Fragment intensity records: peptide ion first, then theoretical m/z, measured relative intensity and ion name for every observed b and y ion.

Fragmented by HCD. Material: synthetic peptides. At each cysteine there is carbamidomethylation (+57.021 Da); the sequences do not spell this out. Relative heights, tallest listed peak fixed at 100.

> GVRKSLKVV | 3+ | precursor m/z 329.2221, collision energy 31
118.086  54 y_1, 173.128  10 y_3++, 217.155  11 y_2, 264.666  19 b_5++, 313.198  21 b_3, 345.250  13 y_3, 385.256  100 b_7++, 415.285  8 y_7++,
434.790  29 b_8++, 441.293  32 b_4, 458.334  7 y_4, 528.325  23 b_5, 641.409  58 b_6, 769.504  15 b_7

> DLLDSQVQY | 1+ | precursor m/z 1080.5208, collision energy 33
229.118  100 b_2, 310.140  12 y_2, 342.202  51 b_3, 457.229  55 b_4, 544.261  29 b_5, 672.320  35 b_6, 771.388  35 b_7

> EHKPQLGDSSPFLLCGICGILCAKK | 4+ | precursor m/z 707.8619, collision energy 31
147.113  20 y_1, 267.109  25 b_2, 275.208  13 y_2, 310.183  2 y_5++, 346.245  17 y_3, 395.204  6 b_3, 395.714  2 b_7++, 453.227  7 b_8++,
475.252  33 y_8++, 479.577  4 b_13+++, 506.276  35 y_4, 540.259  25 b_10++, 560.304  13 y_10++, 583.979  23 y_15+++, 588.786  15 b_11++, 619.360  42 y_5,
640.320  47 y_11++, 662.320  81 b_12++, 680.342  3 y_18+++, 696.862  30 y_12++, 718.862  78 b_13++, 732.444  9 y_6, 753.404  22 y_13++, 775.404  28 b_14++,
789.465  51 y_7, 826.938  14 y_14++, 854.780  3 y_23+++, 855.419  10 b_15++, 875.464  64 y_15++, 883.930  20 b_16++, 905.448  6 b_8, 918.980  9 y_16++,
940.472  5 b_17++, 949.496  100 y_8, 962.496  9 y_17++, 992.480  3 b_9, 1020.010  4 y_18++, 1048.521  11 y_19++, 1048.998  12 b_19++, 1079.512  9 b_10,
1119.601  44 y_10, 1279.632  42 y_11, 1323.633  3 b_12, 1392.716  13 y_12, 1505.800  5 y_13

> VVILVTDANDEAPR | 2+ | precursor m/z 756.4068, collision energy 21
199.144  32 b_2, 272.172  31 y_2, 312.228  57 b_3, 343.209  15 y_3, 425.312  71 b_4, 472.251  5 y_4, 494.720  1 y_9++, 524.381  49 b_5,
544.254  5 y_10++, 587.278  6 y_5, 600.796  11 y_11++, 625.428  12 b_6, 657.338  37 y_12++, 701.321  16 y_6, 706.873  1 y_13++, 740.455  6 b_7,
772.358  19 y_7, 811.492  6 b_8, 887.385  34 y_8, 925.535  2 b_9, 988.433  100 y_9, 1040.562  2 b_10, 1087.501  50 y_10, 1169.605  4 b_11,
1200.585  23 y_11, 1240.642  6 b_12, 1313.670  9 y_12

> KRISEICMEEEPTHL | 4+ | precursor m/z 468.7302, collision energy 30
132.102  35 y_1, 234.134  47 y_4++, 269.161  46 y_2, 364.227  16 b_6++, 370.208  19 y_3, 444.242  67 b_7++, 467.261  100 y_4, 509.762  33 b_8++,
574.284  37 b_9++, 596.304  11 y_5, 614.362  9 b_5, 638.805  28 b_10++, 725.346  19 y_6, 727.446  15 b_6, 854.389  4 y_7, 887.477  6 b_7,
1018.517  4 b_8

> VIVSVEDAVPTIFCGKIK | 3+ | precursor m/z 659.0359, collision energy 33
147.113  2 y_1, 213.160  46 b_2, 260.197  2 y_2, 312.228  4 b_3, 399.260  2 b_4, 445.313  5 y_4, 532.302  19 y_9++, 605.344  9 y_5,
674.868  1 y_12++, 739.390  2 y_13++, 742.398  2 b_7, 752.412  15 y_6, 788.924  1 y_14++, 832.440  2 y_15++, 865.496  7 y_7, 881.974  2 y_16++,
966.544  6 y_8, 1063.597  100 y_9, 1162.665  8 y_10, 1233.702  3 y_11, 1348.729  4 y_12, 1477.772  3 y_13

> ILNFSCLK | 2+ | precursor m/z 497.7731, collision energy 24
147.113  1 y_1, 227.175  28 b_2, 341.218  6 b_3, 384.689  2 y_6++, 420.228  2 y_3, 441.231  4 y_7++, 507.260  10 y_4, 654.328  16 y_5,
768.371  100 y_6, 881.455  22 y_7

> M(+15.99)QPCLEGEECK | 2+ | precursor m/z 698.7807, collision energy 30
147.113  3 y_1, 276.101  33 b_2, 307.143  9 y_2, 373.154  2 b_3, 436.186  4 y_3, 561.234  30 y_9++, 565.229  2 y_4, 622.250  18 y_5,
751.293  12 y_6, 864.377  11 y_7, 1024.407  9 y_8, 1121.460  100 y_9

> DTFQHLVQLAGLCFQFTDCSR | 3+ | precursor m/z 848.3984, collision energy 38
175.119  69 y_1, 217.082  11 b_2, 262.151  5 y_2, 422.182  100 y_3, 485.243  11 b_8++, 492.209  6 b_4, 537.209  29 y_4, 629.268  51 b_5,
638.256  63 y_5, 742.352  56 b_6, 785.325  90 y_6, 841.420  71 b_7, 913.383  49 y_7, 969.479  77 b_8, 1060.452  55 y_8, 1082.563  24 b_9,
1153.600  8 b_10, 1210.621  27 b_11, 1220.482  43 y_9, 1390.588  7 y_11

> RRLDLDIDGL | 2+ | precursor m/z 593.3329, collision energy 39
132.102  6 y_1, 189.123  6 y_2, 304.150  2 y_3, 313.210  2 b_2, 327.706  3 b_5++, 385.219  100 b_6++, 441.761  4 b_7++, 499.275  34 b_8++,
527.786  3 b_9++, 541.320  3 b_4, 654.405  1 b_5, 769.432  2 b_6